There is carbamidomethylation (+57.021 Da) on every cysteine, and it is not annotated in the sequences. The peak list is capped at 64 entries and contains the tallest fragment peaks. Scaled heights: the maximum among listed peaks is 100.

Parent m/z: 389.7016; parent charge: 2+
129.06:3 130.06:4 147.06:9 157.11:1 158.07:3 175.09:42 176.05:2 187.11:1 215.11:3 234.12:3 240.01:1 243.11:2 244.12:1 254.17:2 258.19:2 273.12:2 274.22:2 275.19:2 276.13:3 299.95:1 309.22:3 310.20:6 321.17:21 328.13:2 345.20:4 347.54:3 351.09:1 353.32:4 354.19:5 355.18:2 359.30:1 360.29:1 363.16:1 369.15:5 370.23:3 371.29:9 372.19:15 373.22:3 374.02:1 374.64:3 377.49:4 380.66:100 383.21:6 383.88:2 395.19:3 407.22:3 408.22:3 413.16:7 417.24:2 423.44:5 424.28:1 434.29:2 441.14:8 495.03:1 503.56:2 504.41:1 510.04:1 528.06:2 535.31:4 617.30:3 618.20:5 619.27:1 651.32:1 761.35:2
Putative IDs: {"QDTISSK": 0.98}
PTMs: none
Chemical formula: C31H55N9O14
Matched intensity: 45%
Bonds covered: 5 of 6
Precursor neutral mass: 777.389 Da
Termini: one end was not made by the enzyme
Residues whose order the peaks leave open: Q1-D2
Interpreted peaks:
129.06 → y1-H2O
130.06 → y1-NH3
147.06 → y1
234.12 → y2
321.17 → y3
345.20 → b3
380.66 → precursor-H2O++
434.29 → y4
441.14 → b4-NH3
535.31 → y5

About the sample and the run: The origin of the sample is Mycobacterium tuberculosis variant bovis BCG. The proteomes of membrane vesicles (extracellular vesicles) from Mycobacterium bovis BCG were compared between two culture conditions: static culture in Sauton's medium, used for vaccine production, and planktonic culture in Mueller-Hinton II broth. Two samples came from each condition. Sample conditions: strain: BCG; material: membrane vesicles; extract: SDS-PAGE in-gel tryptic digest. The protease used was trypsin. MS/MS acquired on LTQ Orbitrap Velos Pro. MS2 resolution: low (0.5 m/z tolerance).